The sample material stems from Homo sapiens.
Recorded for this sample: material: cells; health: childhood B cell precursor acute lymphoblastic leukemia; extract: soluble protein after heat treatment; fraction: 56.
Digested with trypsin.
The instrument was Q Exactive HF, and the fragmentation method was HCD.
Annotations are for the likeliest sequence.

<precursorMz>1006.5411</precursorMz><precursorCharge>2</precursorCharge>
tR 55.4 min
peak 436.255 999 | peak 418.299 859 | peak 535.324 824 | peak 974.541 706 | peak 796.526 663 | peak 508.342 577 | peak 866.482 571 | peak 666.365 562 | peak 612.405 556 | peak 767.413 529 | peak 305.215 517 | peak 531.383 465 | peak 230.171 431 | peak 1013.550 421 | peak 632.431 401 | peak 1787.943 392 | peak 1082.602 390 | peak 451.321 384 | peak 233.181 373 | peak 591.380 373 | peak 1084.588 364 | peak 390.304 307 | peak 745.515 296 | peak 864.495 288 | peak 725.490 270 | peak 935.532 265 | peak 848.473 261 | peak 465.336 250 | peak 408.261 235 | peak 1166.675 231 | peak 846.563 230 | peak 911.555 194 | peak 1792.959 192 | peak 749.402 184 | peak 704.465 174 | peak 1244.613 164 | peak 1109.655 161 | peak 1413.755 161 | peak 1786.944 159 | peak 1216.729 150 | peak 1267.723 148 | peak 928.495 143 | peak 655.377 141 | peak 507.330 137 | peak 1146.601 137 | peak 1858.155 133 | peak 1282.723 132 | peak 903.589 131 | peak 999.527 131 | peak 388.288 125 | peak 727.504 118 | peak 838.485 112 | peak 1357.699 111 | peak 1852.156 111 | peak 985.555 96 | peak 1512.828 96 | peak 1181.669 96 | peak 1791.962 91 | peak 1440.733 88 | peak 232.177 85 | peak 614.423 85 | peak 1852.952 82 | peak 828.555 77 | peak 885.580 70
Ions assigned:
  451.321 y1
  508.342 y2
  655.377 y3
  928.495 y5
  999.527 y6
  1146.601 y7
  436.255 b1
  535.324 b2
  666.365 b3
  767.413 b4
  866.482 b5
  1013.550 b6
  1084.588 b7
  1244.613 b8
  1357.699 b9
  591.380 y3-CH4SO
  704.465 y4-CH4SO
  864.495 y5-CH4SO
  935.532 y6-CH4SO
  1082.602 y7-CH4SO
  1181.669 y8-CH4SO
  1282.723 y9-CH4SO
  1413.755 y10-CH4SO
  1512.828 y11-CH4SO
  749.402 b4-H2O
  848.473 b5-H2O
  1440.733 b10-CH4SO
  408.261 a1
  507.330 a2
  838.485 a5
  985.555 a6
  974.541 parent-CH4SO^2
  305.215 intact tag
Proposed peptide: (tmtpro)-MVMTVFAC(cam)LM(ox)GK(tmtpro)
Match confidence: confident
PTMs: a TMTpro tag on the N-terminus, carbamidomethylation on C8, oxidation on M10 and a TMTpro tag on K12
Theoretical neutral mass: 2011.0624 Da
Precursor error: +2.6 ppm
Intensity explained: 57%
Bonds covered: 11 of 11
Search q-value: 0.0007
Neutral mass: 2011.068 Da
Stretches of unproven order: none